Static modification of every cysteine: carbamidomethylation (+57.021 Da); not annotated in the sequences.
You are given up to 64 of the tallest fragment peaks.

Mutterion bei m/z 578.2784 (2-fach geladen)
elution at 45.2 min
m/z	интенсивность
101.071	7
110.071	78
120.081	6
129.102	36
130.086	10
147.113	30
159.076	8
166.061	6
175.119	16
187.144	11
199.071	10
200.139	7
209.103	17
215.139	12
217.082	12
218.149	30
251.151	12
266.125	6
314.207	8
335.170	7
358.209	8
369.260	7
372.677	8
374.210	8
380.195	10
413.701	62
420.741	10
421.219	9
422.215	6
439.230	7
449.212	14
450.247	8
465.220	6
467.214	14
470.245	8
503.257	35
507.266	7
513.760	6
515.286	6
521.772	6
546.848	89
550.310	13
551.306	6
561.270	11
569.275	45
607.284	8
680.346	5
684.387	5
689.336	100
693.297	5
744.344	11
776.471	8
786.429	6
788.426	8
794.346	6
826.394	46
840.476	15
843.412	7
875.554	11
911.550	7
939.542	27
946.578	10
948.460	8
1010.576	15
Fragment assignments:
  689.336 y5
  110.071 H immonium
  413.701 y6(2+)
  826.394 y6
  569.275 p-H2O(2+)
  503.257 y4
  175.119 y1
  449.212 b4-H2O
  217.082 b2
  251.151 internal IH
  199.071 b2-H2O
  374.210 y3
  470.245 y7(2+)
  101.071 Q immonium
  513.760 y8(2+)
Peptide: ESIHWEQAR, probability 99%
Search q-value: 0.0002
Neutral mass: 1154.542 Da
Residues whose order the peaks leave open: Q7-A8
Likely co-fragmented peptide: VLRPAM(+15.99)VGVAK (2+, m/z 578.85): y1 147.113, y2 218.149, b3 369.260, b6 684.387, b8 840.476, b9 939.542, b10 1010.576

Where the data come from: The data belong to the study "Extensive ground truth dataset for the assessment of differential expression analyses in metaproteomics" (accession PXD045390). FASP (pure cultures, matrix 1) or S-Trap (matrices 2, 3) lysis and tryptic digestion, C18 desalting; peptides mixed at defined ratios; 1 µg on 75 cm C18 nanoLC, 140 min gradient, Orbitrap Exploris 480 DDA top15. Digestion protease: trypsin. Fragment spectra were generated by HCD and measured on Orbitrap Exploris 480.